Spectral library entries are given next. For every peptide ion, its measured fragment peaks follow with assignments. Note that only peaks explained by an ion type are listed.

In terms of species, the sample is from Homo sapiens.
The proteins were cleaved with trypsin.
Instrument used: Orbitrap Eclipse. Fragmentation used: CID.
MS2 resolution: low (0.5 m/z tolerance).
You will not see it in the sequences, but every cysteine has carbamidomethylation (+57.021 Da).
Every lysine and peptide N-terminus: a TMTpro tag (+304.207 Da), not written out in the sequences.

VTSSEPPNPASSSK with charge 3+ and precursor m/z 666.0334
440.80 <27> "y6^2+"
451.31 <20> "y1"
452.31 <3> "y1 isotope"
538.34 <14> "y2"
539.39 <3> "y2 isotope"
546.34 <4> "y8^2+"
558.83 <7> "b8^2+"
586.05 <11> "y9-H2O^2+"
594.92 <100> "y9^2+"
625.39 <18> "y3"
626.31 <4> "y3 isotope"
633.89 <14> "b10-H2O^2+"
642.92 <33> "b10^2+"
679.38 <3> "b4"
686.47 <18> "b11^2+"
712.38 <16> "y4"
713.40 <4> "y4 isotope"
720.69 <9> "b12-H2O^2+"
729.98 <4> "b12^2+"
764.47 <12> "b13-H2O^2+"
808.40 <69> "b5"
809.38 <18> "b5 isotope"
880.45 <8> "y6"
881.51 <2> "y6 isotope"
905.41 <2> "b6"
1116.49 <17> "b8"
1117.51 <7> "b8 isotope"
Confidence: 99%

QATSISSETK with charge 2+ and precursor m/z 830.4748
433.24 <44> "b1"
451.26 <30> "y1"
504.34 <26> "b2"
552.39 <57> "y2"
605.33 <32> "b3"
674.21 <14> "b4-H2O"
681.39 <15> "y3"
692.35 <23> "b4"
768.39 <39> "y4"
777.48 <16> "a5"
787.46 <29> "b5-H2O"
805.40 <56> "b5"
806.39 <16> "b5 isotope"
821.56 <81> "p-H2O^2+"
855.43 <100> "y5"
856.57 <22> "y5 isotope"
892.46 <35> "b6"
968.53 <24> "y6"
1055.49 <39> "y7"
1108.50 <48> "b8"
1109.44 <14> "b8 isotope"
1156.55 <45> "y8"
1157.52 <12> "y8 isotope"
1209.59 <33> "b9"
1227.58 <75> "y9"
1228.62 <15> "y9 isotope"
Confidence: 99%

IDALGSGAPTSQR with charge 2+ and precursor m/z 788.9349
418.27 <18> "b1"
533.25 <61> "b2"
534.30 <10> "b2 isotope"
571.19 <9> "y5-NH3 or y12-H2O^2+"
588.28 <21> "y5"
604.34 <20> "b3"
716.40 <20> "y7"
717.39 <34> "b4"
718.47 <8> "b4 isotope"
774.34 <13> "b5"
779.95 <17> "p-H2O^2+"
803.37 <11> "y8"
860.37 <38> "y9"
973.37 <18> "y10"
989.46 <36> "b8"
990.52 <12> "b8 isotope"
1044.45 <100> "y11"
1045.48 <29> "y11 isotope"
1159.51 <53> "y12"
1160.51 <21> "y12 isotope"
Confidence: 99%

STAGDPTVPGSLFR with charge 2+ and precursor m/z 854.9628
392.19 <2> "b1"
493.29 <2> "b2"
564.32 <2> "b3"
676.44 <23> "y6"
677.39 <9> "y6 isotope"
718.43 <2> "b5-H2O"
736.35 <89> "b5"
737.33 <13> "b5 isotope"
934.38 <2> "b7"
973.53 <100> "y9"
974.54 <30> "y9 isotope"
1005.52 <2> "a8"
1033.56 <11> "b8"
1034.55 <3> "b8 isotope"
1145.59 <5> "y11"
1317.62 <3> "y13"
Confidence: 99%

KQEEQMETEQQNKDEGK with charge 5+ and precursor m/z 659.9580
451.33 <13> "y1"
508.30 <29> "y2"
509.37 <6> "y2 isotope"
592.90 <12> "y5^2+"
626.54 <12> "b5^2+"
637.10 <100> "y3"
649.97 <17> "y6^2+"
691.97 <12> "b6^2+"
714.02 <15> "y7^2+"
752.37 <15> "y4"
753.33 <4> "y4 isotope"
756.51 <23> "b7^2+"
778.11 <11> "y8^2+"
807.05 <14> "b8^2+"
935.63 <13> "b10^2+"
Confidence: 99%